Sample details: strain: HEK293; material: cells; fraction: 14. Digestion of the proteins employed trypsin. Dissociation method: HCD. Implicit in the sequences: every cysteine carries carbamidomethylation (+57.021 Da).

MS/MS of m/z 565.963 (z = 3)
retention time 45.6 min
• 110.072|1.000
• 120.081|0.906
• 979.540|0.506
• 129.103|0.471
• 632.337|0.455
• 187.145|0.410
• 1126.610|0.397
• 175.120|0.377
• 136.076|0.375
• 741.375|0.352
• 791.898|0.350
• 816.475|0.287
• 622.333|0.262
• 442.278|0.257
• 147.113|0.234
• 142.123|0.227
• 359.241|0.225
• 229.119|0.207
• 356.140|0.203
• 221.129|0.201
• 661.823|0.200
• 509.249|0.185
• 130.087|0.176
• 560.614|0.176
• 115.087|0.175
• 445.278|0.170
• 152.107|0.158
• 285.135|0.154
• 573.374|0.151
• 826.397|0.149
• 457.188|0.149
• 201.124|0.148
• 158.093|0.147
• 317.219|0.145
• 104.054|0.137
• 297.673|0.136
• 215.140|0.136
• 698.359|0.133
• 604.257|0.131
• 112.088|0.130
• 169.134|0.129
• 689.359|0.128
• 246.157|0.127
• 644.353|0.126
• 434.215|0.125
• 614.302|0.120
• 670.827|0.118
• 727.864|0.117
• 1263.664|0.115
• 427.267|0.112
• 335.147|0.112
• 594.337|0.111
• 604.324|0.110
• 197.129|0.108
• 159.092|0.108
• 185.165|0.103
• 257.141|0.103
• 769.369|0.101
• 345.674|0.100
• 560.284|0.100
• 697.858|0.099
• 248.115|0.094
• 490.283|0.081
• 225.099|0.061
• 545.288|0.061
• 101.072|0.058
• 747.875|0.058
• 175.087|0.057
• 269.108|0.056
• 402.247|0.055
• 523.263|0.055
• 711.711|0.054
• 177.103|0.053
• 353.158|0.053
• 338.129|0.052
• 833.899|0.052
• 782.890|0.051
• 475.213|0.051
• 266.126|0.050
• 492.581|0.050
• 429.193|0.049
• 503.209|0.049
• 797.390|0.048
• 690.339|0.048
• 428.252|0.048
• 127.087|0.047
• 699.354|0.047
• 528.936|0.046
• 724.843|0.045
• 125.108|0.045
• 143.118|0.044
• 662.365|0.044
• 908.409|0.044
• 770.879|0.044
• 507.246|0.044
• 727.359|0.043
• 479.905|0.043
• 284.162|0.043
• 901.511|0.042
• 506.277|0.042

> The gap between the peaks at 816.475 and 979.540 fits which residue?
The step is 163.065; tyrosine (Y) has residue mass 163.063 and matches it.

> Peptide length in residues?
14 residues.

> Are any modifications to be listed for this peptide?
Nope.

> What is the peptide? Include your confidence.
* LTSMHFYGWKQGLK - 0.99

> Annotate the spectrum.
imm H (110.07), imm F (120.08), y8 (979.54), y1-H2O (129.10), y10^2 (632.34), a2 (187.15), y9 (1126.61), imm Y (136.08), y12^2 (741.38), y13^2 (791.90), y7 (816.48), y1 (147.11), internal-SMH (356.14), y1-NH3 (130.09), precursor-NH3^3 iso1 (560.61), y4 (445.28), internal-HF (285.14), y5 (573.37), internal-TSMH (457.19), y3 (317.22), imm M (104.05), b2 (215.14), y11^2 iso1 (698.36), y10 (1263.66), y4-H2O (427.27), b2-H2O (197.13), imm W (159.09), internal-HF-CO (257.14), precursor-NH3^3 (560.28), y11^2 (697.86), imm Q (101.07), internal-MH (269.11), internal-SMH-H2O (338.13), y13-H2O^2 (782.89), internal-SMHF (503.21), b11^2 (690.34), y4-NH3 (428.25), b3-H2O (284.16)

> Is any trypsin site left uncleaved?
1, on the C-terminal side of K10.

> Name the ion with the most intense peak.
m/z 110.072 is identified as imm H, representing the immonium ion of histidine.

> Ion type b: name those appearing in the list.
b2 and b11.

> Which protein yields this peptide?
Ribonucleoside-diphosphate reductase large subunit (RRM1, P23921), residues 720 to 733.